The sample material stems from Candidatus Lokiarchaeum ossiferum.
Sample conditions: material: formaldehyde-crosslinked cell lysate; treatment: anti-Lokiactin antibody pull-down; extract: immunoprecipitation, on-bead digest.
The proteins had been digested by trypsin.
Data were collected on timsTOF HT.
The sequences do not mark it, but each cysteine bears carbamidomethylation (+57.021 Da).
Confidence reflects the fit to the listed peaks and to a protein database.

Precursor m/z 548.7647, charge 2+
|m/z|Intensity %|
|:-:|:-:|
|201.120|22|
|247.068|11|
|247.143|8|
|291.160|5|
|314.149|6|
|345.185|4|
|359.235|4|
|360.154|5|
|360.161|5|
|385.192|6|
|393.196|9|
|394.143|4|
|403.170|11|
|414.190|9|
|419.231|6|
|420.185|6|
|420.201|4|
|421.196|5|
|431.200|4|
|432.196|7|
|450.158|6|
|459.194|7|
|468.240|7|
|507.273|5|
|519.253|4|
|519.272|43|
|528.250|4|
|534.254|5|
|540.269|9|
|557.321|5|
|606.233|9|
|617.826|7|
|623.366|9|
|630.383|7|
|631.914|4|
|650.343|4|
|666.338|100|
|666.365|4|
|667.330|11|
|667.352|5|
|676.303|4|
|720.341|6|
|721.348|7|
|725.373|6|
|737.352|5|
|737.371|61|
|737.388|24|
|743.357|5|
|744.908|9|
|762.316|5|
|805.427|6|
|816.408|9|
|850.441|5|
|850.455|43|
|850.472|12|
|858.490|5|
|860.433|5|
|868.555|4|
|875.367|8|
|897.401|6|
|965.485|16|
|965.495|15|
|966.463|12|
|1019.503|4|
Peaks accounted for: 420.201 (y3), 519.272 (y4), 666.338 (y5), 737.371 (y6), 850.455 (y7), 965.485 (y8), 360.161 (b3), 431.200 (b4), 403.170 (y3-NH3), 720.341 (y6-NH3), 247.143 (int(FV))
Peptide call: MDLAFVNMR (prob. 0.99)
Modified residues: none
Intensity explained: 44%
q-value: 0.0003
Protein: Roadblock/LAMTOR2 domain-containing protein (NEF87_001506, A0ABY6HNX0)
Observed mass: 1095.515 Da
Order not fixed by the main ion series: N7-R9